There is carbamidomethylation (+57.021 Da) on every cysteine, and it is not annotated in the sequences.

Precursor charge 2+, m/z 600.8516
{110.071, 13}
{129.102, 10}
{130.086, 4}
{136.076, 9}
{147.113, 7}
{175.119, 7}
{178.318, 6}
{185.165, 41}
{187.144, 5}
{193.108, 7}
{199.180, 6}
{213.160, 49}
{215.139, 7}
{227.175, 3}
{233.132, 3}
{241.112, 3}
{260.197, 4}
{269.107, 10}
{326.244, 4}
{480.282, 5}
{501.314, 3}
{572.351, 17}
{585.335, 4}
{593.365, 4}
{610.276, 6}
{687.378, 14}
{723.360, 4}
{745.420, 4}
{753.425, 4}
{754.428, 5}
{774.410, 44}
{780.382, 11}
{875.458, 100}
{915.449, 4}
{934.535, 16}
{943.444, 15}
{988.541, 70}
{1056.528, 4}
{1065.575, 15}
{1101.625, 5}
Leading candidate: VLITSDANVIR [99%]
Elemental formula: C52H93N15O17
Theoretical neutral mass: 1199.6874 Da
Residues the ladder does not order: N8-I10
Assignments:
175.119	y1+ +R
501.314	y4+ +NVI
572.351	y5+ +A
687.378	y6+ +D
774.410	y7+ +S
875.458	y8+ +T
988.541	y9+ +I
1101.625	y10+ +L
213.160	b2+ +VL
326.244	b3+ +I
185.165	a2+
187.144	internal IT-CO
199.180	internal LI-CO
215.139	internal IT
227.175	internal LI

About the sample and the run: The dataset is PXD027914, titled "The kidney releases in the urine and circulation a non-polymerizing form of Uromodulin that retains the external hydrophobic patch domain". The sample: organism: Homo sapiens; method: Orbitrap Fusion Lumos, trypsin digest, EThcD. Peptides were generated by digestion with trypsin. Peptides were fragmented with HCD.